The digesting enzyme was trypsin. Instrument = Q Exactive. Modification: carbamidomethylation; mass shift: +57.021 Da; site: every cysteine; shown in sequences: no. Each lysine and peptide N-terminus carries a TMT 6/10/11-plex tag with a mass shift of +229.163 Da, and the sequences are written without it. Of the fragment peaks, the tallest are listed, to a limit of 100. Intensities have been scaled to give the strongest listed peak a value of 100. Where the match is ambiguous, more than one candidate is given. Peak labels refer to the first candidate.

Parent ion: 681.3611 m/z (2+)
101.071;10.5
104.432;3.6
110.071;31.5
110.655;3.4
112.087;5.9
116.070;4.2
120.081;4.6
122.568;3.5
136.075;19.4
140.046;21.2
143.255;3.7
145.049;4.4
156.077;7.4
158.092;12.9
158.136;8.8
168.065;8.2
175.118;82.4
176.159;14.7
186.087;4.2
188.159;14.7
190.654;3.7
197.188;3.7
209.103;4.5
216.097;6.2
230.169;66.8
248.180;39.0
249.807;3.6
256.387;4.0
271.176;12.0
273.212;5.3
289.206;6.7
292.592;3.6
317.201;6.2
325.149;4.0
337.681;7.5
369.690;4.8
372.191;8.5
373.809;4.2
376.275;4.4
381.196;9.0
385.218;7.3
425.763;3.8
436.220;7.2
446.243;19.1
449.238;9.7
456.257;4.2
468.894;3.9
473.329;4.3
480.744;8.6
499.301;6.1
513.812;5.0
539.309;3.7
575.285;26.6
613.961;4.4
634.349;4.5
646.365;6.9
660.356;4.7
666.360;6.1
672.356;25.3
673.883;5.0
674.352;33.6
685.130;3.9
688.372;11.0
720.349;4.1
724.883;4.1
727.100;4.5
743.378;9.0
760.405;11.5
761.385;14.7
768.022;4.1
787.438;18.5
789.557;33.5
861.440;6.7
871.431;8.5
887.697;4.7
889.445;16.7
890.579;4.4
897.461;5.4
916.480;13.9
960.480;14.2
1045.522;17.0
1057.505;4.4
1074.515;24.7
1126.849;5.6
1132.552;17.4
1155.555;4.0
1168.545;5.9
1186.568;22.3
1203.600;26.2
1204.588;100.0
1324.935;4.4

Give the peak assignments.
y1 175.118, y6 688.372, y7 787.438, y8 916.480, y9 1045.522, b1 317.201, b2 446.243, b3 575.285, b4 674.352, b5 761.385, b6 889.445, b7 960.480, b8 1074.515, y1-NH3 158.092, y2-NH3 271.176, y3-NH3 385.218, y4-NH3 456.257, b5-H2O 743.378, b6-H2O 871.431, a1 289.206, parent-H2O^2 672.356, Imm-Q 101.071, Imm-R-NH3 112.087, whole tag 230.169

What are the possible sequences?
SEEVSQANIR
Posterior probability: 99%

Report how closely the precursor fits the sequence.
The calculated value is m/z 681.3648, and the resulting error is -5.4 ppm.

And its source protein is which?
Dynactin subunit 1 (NEMVEDRAFT_v1g81224, A7RGS4), residues 886 to 895.